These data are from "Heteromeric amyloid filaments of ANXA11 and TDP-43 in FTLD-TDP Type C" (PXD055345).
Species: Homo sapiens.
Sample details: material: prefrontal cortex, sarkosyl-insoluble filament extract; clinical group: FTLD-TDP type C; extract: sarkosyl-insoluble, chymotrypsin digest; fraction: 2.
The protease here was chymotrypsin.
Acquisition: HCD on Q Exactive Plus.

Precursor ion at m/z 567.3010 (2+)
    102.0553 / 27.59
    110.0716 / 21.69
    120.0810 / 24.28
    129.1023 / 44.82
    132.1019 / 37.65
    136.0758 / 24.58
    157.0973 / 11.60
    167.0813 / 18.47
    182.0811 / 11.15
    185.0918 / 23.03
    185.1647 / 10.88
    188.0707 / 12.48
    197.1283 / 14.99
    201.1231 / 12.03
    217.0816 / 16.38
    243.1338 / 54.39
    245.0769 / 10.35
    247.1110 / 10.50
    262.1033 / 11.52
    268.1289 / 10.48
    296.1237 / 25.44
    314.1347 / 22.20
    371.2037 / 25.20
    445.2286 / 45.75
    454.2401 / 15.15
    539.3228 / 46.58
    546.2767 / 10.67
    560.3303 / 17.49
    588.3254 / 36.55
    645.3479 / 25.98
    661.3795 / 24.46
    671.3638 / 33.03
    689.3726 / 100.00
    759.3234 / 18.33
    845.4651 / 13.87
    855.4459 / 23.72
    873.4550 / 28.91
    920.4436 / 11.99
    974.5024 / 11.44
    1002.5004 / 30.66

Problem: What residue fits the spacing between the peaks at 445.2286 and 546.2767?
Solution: Gap: 101.0481 | Match: threonine (T) | Residue mass: 101.0477

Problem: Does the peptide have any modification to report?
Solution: Modifications to report: none.

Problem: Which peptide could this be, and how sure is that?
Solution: FRQGVTPSEL (confidence 99%)

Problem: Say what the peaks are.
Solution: 132.1019 y(1); 445.2286 y(4); 546.2767 y(5); 645.3479 y(6); 588.3254 b(5); 689.3726 b(6); 873.4550 b(8); 1002.5004 b(9); 243.1338 y(2)-H2O; 671.3638 b(6)-H2O; 855.4459 b(8)-H2O; 560.3303 a(5); 661.3795 a(6); 845.4651 a(8); 974.5024 a(9); 129.1023 internal GV-CO; 157.0973 internal GV; 167.0813 internal PS-H2O; 185.0918 internal PS; 201.1231 internal VT; 217.0816 internal SE; 296.1237 internal PSE-H2O; 314.1347 internal PSE; 102.0553 immonium E; 120.0810 immonium F

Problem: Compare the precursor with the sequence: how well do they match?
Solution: The m/z should be 567.3011 in theory, so the error is -0.2 ppm.